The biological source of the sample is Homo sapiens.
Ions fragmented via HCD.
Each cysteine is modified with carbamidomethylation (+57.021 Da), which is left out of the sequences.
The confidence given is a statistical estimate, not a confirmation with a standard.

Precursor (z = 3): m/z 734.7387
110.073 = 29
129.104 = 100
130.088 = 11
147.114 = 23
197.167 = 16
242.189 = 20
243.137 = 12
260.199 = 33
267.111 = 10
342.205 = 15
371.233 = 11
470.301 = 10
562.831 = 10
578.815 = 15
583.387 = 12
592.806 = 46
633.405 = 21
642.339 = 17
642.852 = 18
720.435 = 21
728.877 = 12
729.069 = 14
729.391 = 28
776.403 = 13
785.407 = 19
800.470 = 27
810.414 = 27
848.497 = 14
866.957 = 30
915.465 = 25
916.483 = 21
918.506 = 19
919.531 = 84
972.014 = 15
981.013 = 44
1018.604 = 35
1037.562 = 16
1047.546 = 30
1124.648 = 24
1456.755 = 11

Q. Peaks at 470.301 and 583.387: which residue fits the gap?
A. Subtraction gives 113.086, which matches the residue mass of leucine or isoleucine (L/I) (113.084).

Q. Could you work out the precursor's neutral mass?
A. First m/z − 1.00728, then × 3: 2201.194 Da.

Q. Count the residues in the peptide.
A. 19 residues in total.

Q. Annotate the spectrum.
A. 147.114 -> y1 +K; 260.199 -> y2 +L; 633.405 -> y5 +PYI; 720.435 -> y6 +S; 848.497 -> y7 +Q; 919.531 -> y8 +A; 1018.604 -> y9 +V; 642.852 -> y11++ +EH; 1456.755 -> y13 +GD; 728.877 -> y13++; 810.414 -> y14++ +Y; 866.957 -> y15++ +L; 916.483 -> y16++ +V; 981.013 -> y17++ +E; 1037.562 -> y18++ +I; 242.189 -> b2 +KI; 371.233 -> b3 +E; 470.301 -> b4 +V; 583.387 -> b5 +L; 918.506 -> b8 +YGD; 1047.546 -> b9 +E; 592.806 -> b10++ +H; 642.339 -> b11++ +V; 785.407 -> b14++ +AQS; 915.465 -> b16++ +PY; 972.014 -> b17++ +I; 129.104 -> y1-H2O; 130.088 -> y1-NH3; 776.403 -> b14-H2O++; 729.069 -> p-NH3+++; 243.137 -> internal-IE; 267.111 -> internal-EH; 342.205 -> internal-IEV; 110.073 -> immonium H

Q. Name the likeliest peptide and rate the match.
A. KIEVLYGDEHVAQSPYILK - near certain